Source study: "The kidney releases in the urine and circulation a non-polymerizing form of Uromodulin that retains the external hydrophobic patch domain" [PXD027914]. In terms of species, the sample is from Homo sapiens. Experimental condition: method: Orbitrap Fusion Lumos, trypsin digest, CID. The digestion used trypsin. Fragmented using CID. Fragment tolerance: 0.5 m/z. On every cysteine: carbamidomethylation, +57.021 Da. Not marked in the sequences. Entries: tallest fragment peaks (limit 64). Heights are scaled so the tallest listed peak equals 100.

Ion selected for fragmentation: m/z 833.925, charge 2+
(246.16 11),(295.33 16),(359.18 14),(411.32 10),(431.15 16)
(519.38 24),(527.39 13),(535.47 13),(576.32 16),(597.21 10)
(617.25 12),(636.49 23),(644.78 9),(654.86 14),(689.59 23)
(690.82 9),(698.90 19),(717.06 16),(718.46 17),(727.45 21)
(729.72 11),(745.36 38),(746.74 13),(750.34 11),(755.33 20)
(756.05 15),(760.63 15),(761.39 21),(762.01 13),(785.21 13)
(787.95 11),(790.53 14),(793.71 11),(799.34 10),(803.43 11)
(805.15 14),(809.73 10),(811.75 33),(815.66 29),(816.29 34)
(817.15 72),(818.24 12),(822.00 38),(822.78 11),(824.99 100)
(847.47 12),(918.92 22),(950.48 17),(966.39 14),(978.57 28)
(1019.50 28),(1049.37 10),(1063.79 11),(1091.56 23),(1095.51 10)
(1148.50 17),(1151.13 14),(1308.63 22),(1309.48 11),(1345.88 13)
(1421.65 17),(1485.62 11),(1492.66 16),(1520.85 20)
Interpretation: SRSTSESTAALGCLVK
Reliability: very strong
Chemical formula: C67H119N21O26S
Monoisotopic mass: 1665.8356 Da
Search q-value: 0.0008
Fragment assignments: 246.16 is y(2) | 359.18 is y(3) | 519.38 is y(4) or b(5) | 576.32 is y(5) | 689.59 is y(6) | 718.46 is b(7)-NH3 | 760.63 is y(7) | 790.53 is y(15)++ | 824.99 is parent-H2O++ | 978.57 is b(10) | 1019.50 is y(10) | 1091.56 is b(11) | 1148.50 is b(12) or y(11) | 1308.63 is b(13) | 1309.48 is b(13) M+1 | 1421.65 is b(14) | 1520.85 is b(15)